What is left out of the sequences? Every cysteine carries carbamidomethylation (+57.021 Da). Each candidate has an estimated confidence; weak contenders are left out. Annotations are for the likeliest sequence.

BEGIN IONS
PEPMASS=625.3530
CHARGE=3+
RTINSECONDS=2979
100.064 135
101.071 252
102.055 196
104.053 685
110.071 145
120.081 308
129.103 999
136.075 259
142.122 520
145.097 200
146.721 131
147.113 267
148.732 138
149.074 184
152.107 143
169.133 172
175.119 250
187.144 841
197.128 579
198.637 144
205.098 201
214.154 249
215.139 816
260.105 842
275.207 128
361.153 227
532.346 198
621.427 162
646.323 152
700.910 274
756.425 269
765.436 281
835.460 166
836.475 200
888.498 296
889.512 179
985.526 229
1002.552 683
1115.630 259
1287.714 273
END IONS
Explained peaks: 101.071 [immonium Q], 102.055 [immonium E], 104.053 [immonium M], 129.103 [y1-H2O], 147.113 [y1], 187.144 [a2], 197.128 [b2-H2O], 215.139 [b2], 260.105 [int MQ], 275.207 [y2], 361.153 [int TMQ], 532.346 [y5], 700.910 [y13++], 756.425 [y14-NH3++], 888.498 [y8], 985.526 [y9-NH3], 1002.552 [y9], 1115.630 [y10], 1287.714 [y12]
Candidate: LTMQITALNENLGTVKK, probability 99%
Modifications: none
Precursor mass error: +1.5 ppm
Share of listed intensity explained: 66%
Backbone bonds with an ion: 9 of 16
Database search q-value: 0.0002
Order not shown by the fragments: L1-T2, M3-Q4, T6-A7, E10-L12, G13-V15

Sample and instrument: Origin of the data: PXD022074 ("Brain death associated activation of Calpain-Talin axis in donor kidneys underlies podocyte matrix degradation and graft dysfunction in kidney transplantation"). Sample origin: Homo sapiens. Conditions of this sample: run type: fraction series; material: kidney cortex biopsy, pooled; fraction: gel slice 05. Protease used: trypsin. Analysis was carried out on Q Exactive HF.